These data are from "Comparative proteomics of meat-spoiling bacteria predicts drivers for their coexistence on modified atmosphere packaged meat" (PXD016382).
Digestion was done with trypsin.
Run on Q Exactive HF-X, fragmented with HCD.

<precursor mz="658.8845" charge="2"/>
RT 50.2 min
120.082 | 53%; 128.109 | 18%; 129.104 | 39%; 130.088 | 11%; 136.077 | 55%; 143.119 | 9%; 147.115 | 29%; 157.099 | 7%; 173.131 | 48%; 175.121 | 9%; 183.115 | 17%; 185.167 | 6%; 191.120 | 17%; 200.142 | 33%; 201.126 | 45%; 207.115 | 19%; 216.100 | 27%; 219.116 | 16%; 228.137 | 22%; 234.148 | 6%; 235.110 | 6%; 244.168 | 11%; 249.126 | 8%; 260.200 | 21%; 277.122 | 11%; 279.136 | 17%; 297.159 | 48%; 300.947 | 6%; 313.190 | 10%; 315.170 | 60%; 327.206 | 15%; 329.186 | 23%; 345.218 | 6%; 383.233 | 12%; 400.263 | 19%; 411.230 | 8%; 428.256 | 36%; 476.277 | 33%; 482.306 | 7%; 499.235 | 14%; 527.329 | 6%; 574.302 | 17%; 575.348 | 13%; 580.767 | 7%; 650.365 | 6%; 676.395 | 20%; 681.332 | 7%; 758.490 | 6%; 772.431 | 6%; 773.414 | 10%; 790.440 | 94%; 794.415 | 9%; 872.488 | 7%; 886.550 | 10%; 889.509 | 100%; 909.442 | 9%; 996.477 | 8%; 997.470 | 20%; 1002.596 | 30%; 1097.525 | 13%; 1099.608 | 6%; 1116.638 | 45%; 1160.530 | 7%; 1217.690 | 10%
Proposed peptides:
  VTNLVNTVSELK (99%)
Modified residues: none
Formula: C57H101N15O20
Mass error: +15.0 ppm
Intensity explained: 67%
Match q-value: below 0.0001
Observed mass: 1315.754 Da
Assigned peaks: y1 147.115; y2 260.200; y4 476.277; y5 575.348; y6 676.395; y7 790.440; y8 889.509; y9 1002.596; y10 1116.638; y11 1217.690; b2 201.126; b3 315.170; b4 428.256; b5 527.329; y1-H2O 129.104; y1-NH3 130.088; y7-H2O 772.431; y7-NH3 773.414; y8-NH3 872.488; y10-NH3 1099.608; b2-H2O 183.115; b3-H2O 297.159; b4-NH3 411.230; a2 173.131; a4 400.263; p-NH3²⁺ 650.365; internal NL-CO 200.142; internal TN 216.100; internal NL 228.137; internal NLV 327.206; internal TNL 329.186